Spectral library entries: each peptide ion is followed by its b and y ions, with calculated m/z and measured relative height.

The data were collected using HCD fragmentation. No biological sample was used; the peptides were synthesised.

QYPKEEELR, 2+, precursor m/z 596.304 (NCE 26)
MZ 175.119, ab 4.0, annotation y1+
MZ 288.203, ab 22.0, annotation y2+
MZ 292.129, ab 19.0, annotation b2+
MZ 402.217, ab 1.0, annotation y6++
MZ 417.246, ab 3.0, annotation y3+
MZ 450.743, ab 59.0, annotation y7++
MZ 532.275, ab 9.0, annotation y8++
MZ 546.288, ab 7.0, annotation y4+
MZ 675.331, ab 11.0, annotation y5+
MZ 803.426, ab 5.0, annotation y6+
MZ 900.479, ab 100.0, annotation y7+
MZ 904.405, ab 3.0, annotation b7+

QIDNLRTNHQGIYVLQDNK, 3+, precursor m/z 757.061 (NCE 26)
MZ 242.150, ab 66.7, annotation b2+
MZ 261.156, ab 66.7, annotation y2+
MZ 546.781, ab 33.3, annotation b9++
MZ 610.810, ab 100.0, annotation b10++
MZ 639.321, ab 33.3, annotation b11++
MZ 695.863, ab 66.7, annotation b12++
MZ 879.457, ab 66.7, annotation y7+
MZ 1005.014, ab 66.7, annotation b17++
MZ 1014.516, ab 100.0, annotation y17++
MZ 1049.563, ab 100.0, annotation y9+

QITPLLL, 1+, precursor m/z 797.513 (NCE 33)
MZ 242.150, ab 33.0, annotation b2+
MZ 245.186, ab 30.0, annotation y2+
MZ 343.198, ab 39.0, annotation b3+
MZ 358.270, ab 4.0, annotation y3+
MZ 455.323, ab 100.0, annotation y4+
MZ 553.334, ab 15.0, annotation b5+
MZ 556.370, ab 29.0, annotation y5+
MZ 666.419, ab 9.0, annotation b6+